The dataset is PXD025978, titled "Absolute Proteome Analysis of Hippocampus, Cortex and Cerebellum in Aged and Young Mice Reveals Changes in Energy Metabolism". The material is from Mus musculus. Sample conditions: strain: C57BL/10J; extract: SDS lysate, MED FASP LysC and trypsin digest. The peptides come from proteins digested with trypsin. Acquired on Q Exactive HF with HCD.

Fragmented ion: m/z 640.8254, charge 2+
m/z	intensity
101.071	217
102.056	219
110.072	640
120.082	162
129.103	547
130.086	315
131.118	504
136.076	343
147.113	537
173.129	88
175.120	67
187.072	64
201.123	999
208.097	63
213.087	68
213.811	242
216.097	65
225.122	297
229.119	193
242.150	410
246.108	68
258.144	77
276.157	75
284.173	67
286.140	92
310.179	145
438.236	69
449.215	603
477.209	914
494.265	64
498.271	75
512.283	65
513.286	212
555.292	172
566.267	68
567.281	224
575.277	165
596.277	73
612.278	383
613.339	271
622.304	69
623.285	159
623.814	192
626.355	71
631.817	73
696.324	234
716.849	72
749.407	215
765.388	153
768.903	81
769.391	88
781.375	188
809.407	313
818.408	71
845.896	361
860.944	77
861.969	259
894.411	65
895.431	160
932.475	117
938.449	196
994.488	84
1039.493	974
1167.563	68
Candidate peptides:
* LQTELEEQYK 99%
Theoretical neutral mass: 1279.6296 Da; Neutral mass: 1279.636 Da; Stretches of unproven order: none
What each peak is:
  101.071 Imm-Q
  102.056 Imm-E
  129.103 y1-H2O+
  130.086 y1-NH3+
  136.076 Imm-Y
  147.113 y1+
  225.122 b2-NH3+
  242.150 b2+
  310.179 y2+
  438.236 y3+
  567.281 y4+
  575.277 y9-H2O++
  631.817 prec-H2O++
  696.324 y5+
  809.407 y6+
  938.449 y7+
  1039.493 y8+
  1167.563 y9+